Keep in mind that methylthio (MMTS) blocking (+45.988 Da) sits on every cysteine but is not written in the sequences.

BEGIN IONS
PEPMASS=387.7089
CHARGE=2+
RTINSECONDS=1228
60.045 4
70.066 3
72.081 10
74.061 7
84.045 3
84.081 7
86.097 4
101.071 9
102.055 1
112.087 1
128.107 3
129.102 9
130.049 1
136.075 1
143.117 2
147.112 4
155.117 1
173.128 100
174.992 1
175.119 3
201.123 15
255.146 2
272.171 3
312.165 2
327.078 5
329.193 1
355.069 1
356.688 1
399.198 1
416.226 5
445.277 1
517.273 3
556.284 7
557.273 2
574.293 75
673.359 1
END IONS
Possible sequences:
1. TVGTSGPR [99%]
Modified residues: none | Monoisotopic mass: 773.4032 Da | Error: +0.1 ppm | Source protein: Phospholipid-transporting ATPase DNF1 (DNF1, P32660) | Residues the ladder does not order: none
Ions assigned: 173.13 = a2, 574.29 = y6, 201.12 = b2, 72.08 = imm V, 556.28 = y6-H2O, 74.06 = a1, 416.23 = y4, 60.05 = imm S, 272.17 = y2, 175.12 = y1, 517.27 = y5, 70.07 = imm P, 255.15 = y2-NH3, 557.27 = y6-NH3, 312.17 = y3-NH3, 329.19 = y3, 673.36 = y7, 112.09 = imm R-NH3, 399.20 = y4-NH3

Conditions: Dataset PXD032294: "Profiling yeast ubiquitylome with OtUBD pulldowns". Source species: Saccharomyces cerevisiae. Conditions of this sample: material: whole cell lysate, affinity pulldown eluate; medium: YPD; time: mid-exponential phase. Proteins were subjected to digestion with trypsin. Tandem mass spectra were obtained on Q Exactive.